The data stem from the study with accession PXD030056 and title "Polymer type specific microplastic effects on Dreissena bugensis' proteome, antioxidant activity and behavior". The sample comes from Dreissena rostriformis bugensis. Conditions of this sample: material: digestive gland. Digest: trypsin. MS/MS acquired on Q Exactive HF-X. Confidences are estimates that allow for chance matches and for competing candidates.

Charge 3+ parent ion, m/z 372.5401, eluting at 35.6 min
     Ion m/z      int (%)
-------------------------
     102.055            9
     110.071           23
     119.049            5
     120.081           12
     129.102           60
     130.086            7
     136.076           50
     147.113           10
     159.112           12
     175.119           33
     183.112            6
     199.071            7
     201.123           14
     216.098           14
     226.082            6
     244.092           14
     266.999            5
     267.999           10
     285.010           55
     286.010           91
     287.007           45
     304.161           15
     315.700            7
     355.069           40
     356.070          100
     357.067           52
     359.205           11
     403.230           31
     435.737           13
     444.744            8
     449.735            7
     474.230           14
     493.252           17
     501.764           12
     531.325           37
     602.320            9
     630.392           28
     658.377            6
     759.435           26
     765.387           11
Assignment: INEEVKVER (0.99)
Modifications: none | Chemical formula: C47H82N14O17 | Theoretical neutral mass: 1114.5982 Da | Explained intensity: 25% | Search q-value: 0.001 | Cleavage: one end was not made by the enzyme | Residues the ladder does not order: none
Peak identities: 175.119 -> y(1), 304.161 -> y(2), 403.230 -> y(3), 531.325 -> y(4), 630.392 -> y(5), 315.700 -> y(5)++, 759.435 -> y(6), 444.744 -> y(7)++, 501.764 -> y(8)++, 435.737 -> y(7)-H2O++, 493.252 -> y(8)-NH3++, 102.055 -> immonium E